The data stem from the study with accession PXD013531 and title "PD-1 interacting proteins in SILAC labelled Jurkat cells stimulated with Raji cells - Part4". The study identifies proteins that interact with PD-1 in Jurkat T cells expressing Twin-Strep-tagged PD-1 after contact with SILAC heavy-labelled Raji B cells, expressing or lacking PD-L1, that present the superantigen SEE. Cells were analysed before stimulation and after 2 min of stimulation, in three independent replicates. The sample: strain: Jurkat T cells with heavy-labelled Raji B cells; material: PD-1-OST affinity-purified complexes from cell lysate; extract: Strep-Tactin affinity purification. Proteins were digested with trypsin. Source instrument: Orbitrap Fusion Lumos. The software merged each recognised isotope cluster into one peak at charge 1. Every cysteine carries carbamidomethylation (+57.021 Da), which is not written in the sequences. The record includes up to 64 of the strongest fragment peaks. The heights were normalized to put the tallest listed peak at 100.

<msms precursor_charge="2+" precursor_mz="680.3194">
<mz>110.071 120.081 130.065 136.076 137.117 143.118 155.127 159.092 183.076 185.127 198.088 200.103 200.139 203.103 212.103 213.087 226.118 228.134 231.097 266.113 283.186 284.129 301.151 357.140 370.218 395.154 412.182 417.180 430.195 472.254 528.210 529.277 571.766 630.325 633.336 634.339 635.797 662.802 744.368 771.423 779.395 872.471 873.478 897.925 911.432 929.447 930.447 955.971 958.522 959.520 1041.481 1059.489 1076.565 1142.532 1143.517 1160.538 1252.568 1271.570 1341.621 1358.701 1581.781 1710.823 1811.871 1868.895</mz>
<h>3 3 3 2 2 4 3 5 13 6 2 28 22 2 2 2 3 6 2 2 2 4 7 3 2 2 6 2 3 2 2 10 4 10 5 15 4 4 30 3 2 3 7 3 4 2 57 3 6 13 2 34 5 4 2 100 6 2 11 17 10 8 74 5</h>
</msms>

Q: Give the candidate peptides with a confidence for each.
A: AQTEWNTGTWR[+10.0083] (confidence 99%)

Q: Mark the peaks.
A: [(185.13, "y1+"), (472.25, "y3+"), (529.28, "y4+"), (630.33, "y5+"), (744.37, "y6+"), (930.45, "y7+"), (1059.49, "y8+"), (1160.54, "y9+"), (200.10, "b2+"), (301.15, "b3+"), (430.20, "b4+"), (1041.48, "y8-H2O+"), (1142.53, "y9-H2O+"), (1143.52, "y9-NH3+"), (571.77, "y9-H2O++"), (1271.57, "y10-NH3+"), (635.80, "y10-H2O++"), (183.08, "b2-NH3+"), (412.18, "b4-H2O+"), (203.10, "internal TE-CO"), (213.09, "internal TE-H2O"), (231.10, "internal TE"), (417.18, "internal TEW"), (159.09, "W immonium")]

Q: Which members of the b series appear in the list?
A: b2, b3 and b4.

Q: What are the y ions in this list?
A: y1, y3, y4, y5, y6, y7, y8 and y9.

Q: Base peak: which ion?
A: For m/z 1160.538, the assignment is y9+: the last 9 residues (TEWNTGTWR), charge 1+.